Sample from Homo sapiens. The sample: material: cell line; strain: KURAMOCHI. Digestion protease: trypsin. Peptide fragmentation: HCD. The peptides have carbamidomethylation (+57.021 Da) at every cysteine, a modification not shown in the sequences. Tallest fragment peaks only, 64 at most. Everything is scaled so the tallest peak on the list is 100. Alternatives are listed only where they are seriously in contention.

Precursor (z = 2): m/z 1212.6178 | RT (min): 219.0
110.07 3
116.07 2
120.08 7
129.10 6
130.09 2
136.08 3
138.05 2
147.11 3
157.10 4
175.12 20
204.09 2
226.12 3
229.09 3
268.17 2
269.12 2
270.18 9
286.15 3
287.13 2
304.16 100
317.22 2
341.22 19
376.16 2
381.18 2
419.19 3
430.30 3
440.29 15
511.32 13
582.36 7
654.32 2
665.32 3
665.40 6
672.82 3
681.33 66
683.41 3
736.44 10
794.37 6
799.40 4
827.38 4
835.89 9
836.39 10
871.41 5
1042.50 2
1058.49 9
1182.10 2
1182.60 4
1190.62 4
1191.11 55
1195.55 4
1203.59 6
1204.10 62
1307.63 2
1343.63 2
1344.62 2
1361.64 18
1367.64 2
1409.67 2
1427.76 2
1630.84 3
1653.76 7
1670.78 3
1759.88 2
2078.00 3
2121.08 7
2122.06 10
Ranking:
1) [Carbamyl]-LLAVAATAPPDAPNREEVFDER	very strong
Intensity explained: 74%; Backbone bonds with an ion: 14 of 21; Protein match: Vinculin (VCL, P18206); Protein positions: 608-629; Protein's organism: Homo sapiens; Residues the ladder does not order: P9-D11, A12-E16, V18-F19
Peak annotations: 175.12: y1 | 304.16: y2 | 419.19: y3 | 794.37: y6 | 1361.64: y11 | 681.33: y11++ | 1670.78: y14 | 835.89: y14++ | 871.41: y15++ | 1042.50: y19++ | 157.10: b1 | 270.18: b2 | 341.22: b3 | 440.29: b4 | 511.32: b5 | 582.36: b6 | 683.41: b7 | 1759.88: b17 | 2121.08: b20 | 286.15: y2-H2O | 287.13: y2-NH3 | 1343.63: y11-H2O | 1344.62: y11-NH3 | 672.82: y11-NH3++ | 1653.76: y14-NH3 | 827.38: y14-NH3++ | 665.40: b7-H2O | 736.44: b8-H2O | 129.10: a1 | 1204.10: precursor-NH3++ | 381.18: int. APPD | 120.08: F immonium | 836.39: y14++ isotope